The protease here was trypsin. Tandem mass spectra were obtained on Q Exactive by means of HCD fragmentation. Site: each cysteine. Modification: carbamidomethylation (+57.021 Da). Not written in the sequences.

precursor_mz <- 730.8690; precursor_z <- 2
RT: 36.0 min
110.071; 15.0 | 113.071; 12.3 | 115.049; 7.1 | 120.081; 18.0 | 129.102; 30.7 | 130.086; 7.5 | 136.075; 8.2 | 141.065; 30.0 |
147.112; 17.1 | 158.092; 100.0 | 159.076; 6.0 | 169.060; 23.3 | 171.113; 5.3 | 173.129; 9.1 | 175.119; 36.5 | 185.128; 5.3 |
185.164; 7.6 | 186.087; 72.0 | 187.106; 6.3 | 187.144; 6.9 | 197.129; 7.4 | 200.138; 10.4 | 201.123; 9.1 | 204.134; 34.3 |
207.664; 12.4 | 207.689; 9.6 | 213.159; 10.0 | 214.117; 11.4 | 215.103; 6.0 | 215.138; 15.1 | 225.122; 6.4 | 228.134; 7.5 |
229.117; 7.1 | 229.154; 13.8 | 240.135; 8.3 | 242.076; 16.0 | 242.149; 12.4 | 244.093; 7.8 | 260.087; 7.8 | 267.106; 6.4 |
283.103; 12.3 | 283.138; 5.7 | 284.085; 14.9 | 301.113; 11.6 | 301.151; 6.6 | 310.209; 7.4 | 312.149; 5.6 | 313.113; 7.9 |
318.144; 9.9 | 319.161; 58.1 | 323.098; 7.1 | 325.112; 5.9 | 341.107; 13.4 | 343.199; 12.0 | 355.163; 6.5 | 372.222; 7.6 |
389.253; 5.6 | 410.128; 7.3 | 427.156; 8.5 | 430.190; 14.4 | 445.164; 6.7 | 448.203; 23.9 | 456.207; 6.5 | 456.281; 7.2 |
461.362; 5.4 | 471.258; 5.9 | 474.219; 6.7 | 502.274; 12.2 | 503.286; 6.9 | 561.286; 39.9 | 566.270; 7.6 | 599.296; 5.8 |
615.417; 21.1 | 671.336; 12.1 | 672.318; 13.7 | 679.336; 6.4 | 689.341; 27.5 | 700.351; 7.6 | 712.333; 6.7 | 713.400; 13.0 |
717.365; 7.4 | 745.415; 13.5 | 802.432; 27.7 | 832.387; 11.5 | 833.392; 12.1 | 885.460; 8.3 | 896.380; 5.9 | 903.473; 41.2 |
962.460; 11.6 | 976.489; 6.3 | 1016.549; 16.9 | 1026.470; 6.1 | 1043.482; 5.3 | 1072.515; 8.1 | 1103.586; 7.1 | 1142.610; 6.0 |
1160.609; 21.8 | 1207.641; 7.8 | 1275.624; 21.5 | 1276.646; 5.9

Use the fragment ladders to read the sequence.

Precursor m/z 730.8690 at 2+ works out to 1459.723 Da neutral mass.

The y ladder begins at 19.018 (water plus a proton) and is read from the C-terminus:
y1 147.112: +128.094 = K
y2 204.134: +57.022 = G
y3 319.161: +115.027 = a mass that would fit D
y4 448.203: +129.042 = E
y5 561.286: +113.083 = L/I
y6 689.341: +128.055 = Q
y7 802.432: +113.091 = L/I
y8 903.473: +101.041 = T
y9 1016.549: +113.076 = L/I
y10 1103.586: +87.037 = S
y11 1160.609: +57.023 = G
y12 1275.624: +115.015 = D
Spacing between the final y ion and MH+: 185.11 = a gap that may be G + K (this step gives no order)

The b ladder begins at 1.007 (a proton) and is read from the N-terminus:
b2 186.087: +185.080 = a gap that may be A + N, or G + Q (this step gives no order)
b3 301.113: +115.026 = D
b5 445.164: +144.051 = a gap that may be G + S (this step gives no order)

What the steps support is <gap 185.080>DGSLTLQLE<gap 115.027>GK; they leave the rest open. Any L could be I.

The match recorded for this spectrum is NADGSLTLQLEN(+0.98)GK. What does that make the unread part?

- NA: calculated 185.080, observed 185.080
- N(+0.98): calculated 115.027, observed 115.027
The peptide's calculated mass is 1459.715 Da.

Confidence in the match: 99%
Annotated peaks:
147.112: y1
204.134: y2
319.161: y3
448.203: y4
561.286: y5
689.341: y6
802.432: y7
903.473: y8
1016.549: y9
1103.586: y10
1160.609: y11
1275.624: y12
186.087: b2
301.113: b3
445.164: b5
129.102: y1-H2O
130.086: y1-NH3
187.106: y2-NH3
301.151: y3-H2O
430.190: y4-H2O
671.336: y6-H2O
672.318: y6-NH3
885.460: y8-H2O
1142.610: y11-H2O
169.060: b2-NH3
283.103: b3-H2O
284.085: b3-NH3
341.107: b4-NH3
427.156: b5-H2O
158.092: a2
173.129: internal-SL-CO
187.144: internal-LT-CO
197.129: internal-LT-H2O
201.123: internal-SL
215.138: internal-LT
242.076: internal-DGS-H2O
242.149: internal-LQ
244.093: internal-ADG
260.087: internal-DGS
343.199: internal-TLQ
456.281: internal-LTLQ